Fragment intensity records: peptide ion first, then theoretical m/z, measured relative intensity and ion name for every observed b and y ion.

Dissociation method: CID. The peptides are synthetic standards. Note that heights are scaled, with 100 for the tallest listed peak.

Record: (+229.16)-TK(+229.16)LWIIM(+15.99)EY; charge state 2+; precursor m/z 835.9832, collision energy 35
331.218	1	b1
458.159	8	y3
494.323	38	b4(2+)
550.865	75	b5(2+)
571.243	4	y4
607.407	100	b6(2+)
680.925	36	b7(2+)
684.327	2	y5
688.476	7	b2
745.446	66	b8(2+)
801.560	13	b3
870.407	3	y6
983.491	1	y7
987.639	20	b4
1100.723	35	b5
1213.807	29	b6
1340.749	2	y8
1360.843	2	b7

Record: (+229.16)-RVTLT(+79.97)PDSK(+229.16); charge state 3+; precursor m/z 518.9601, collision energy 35
293.697	2	b3(2+)
338.197	9	y4(2+)
350.239	4	b4(2+)
376.276	5	y1
440.746	11	b5(2+)
463.308	23	y2
489.273	3	b6(2+)
546.786	19	b7(2+)
578.335	3	y3
590.302	1	b8(2+)
675.387	100	y4
699.471	3	b4
880.485	1	b5

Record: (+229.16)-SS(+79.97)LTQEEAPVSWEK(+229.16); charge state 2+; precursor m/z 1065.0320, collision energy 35
317.202	2	b1
376.276	19	y1
484.201	4	b2
505.318	11	y2
523.298	1	y7(2+)
597.285	3	b3
691.398	10	y3
698.332	1	b4
778.430	38	y4
826.391	6	b5
877.498	11	y5
906.935	2	y13(2+)
955.434	19	b6
974.551	100	y6
1045.588	44	y7
1084.476	21	b7
1155.513	36	b8
1174.631	30	y8
1252.566	1	b9
1303.673	29	y9
1351.634	13	b10
1431.732	17	y10
1532.779	21	y11
1624.746	1	b12
1645.864	12	y12
1753.788	6	b13
1812.862	2	y13

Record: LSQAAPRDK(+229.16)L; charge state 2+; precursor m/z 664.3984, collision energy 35
329.182	2	b3
400.219	4	b4
429.274	7	y5(2+)
464.793	7	y6(2+)
471.256	4	b5
489.360	63	y2
500.311	6	y7(2+)
564.340	18	y8(2+)
568.309	1	b6
598.851	21	b9(2+)
604.387	9	y3
607.856	100	y9(2+)
724.410	4	b7
760.488	1	y4
839.437	56	b8
857.541	17	y5
928.578	6	y6
999.615	6	y7
1214.705	2	y9